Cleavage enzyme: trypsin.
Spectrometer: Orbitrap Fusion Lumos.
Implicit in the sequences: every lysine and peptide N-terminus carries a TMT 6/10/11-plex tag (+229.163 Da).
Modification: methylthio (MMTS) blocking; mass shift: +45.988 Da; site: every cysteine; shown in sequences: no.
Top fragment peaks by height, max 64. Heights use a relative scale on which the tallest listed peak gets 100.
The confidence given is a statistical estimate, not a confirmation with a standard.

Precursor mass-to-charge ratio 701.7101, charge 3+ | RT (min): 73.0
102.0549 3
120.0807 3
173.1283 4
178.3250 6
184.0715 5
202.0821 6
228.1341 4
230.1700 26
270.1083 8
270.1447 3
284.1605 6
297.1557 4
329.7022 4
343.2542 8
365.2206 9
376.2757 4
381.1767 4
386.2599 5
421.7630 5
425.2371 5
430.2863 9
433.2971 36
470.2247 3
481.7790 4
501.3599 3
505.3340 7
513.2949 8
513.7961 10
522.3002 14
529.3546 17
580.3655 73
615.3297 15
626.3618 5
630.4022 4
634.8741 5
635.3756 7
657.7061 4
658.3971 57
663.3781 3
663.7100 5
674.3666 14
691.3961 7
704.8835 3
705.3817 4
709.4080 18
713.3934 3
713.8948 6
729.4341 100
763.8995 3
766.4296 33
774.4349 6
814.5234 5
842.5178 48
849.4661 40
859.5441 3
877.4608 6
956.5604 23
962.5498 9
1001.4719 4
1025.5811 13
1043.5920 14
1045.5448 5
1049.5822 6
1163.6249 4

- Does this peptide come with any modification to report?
  Yes, record phosphorylation on T10.

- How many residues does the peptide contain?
  Its length is 15 residues.

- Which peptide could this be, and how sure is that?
  LSVEALNSLT[Phospho]GEFKG (confidence 0.99)

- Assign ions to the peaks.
  102.0549 [E immonium], 120.0807 [F immonium], 184.0715 [internal NS-H2O], 202.0821 [internal NS], 228.1341 [internal LN], 230.1700 [cleaved tag], 343.2542 [b1], 425.2371 [y6-H3PO4++], 430.2863 [b2], 433.2971 [y2], 481.7790 [y7-H3PO4++], 501.3599 [a3], 505.3340 [internal FK], 529.3546 [b3], 580.3655 [y3], 630.4022 [a4], 658.3971 [b4], 691.3961 [y4-H2O], 709.4080 [y4], 729.4341 [b5], 766.4296 [y5], 814.5234 [a6], 842.5178 [b6], 849.4661 [y6-H3PO4], 956.5604 [b7], 962.5498 [y7-H3PO4], 1025.5811 [b8-H2O], 1043.5920 [b8], 1049.5822 [y8-H3PO4], 1163.6249 [y9-H3PO4]

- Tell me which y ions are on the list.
  y2, y3, y4 and y5.

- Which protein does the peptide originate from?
  Creatine kinase M-type (Ckm, P07310), residues 157 to 171.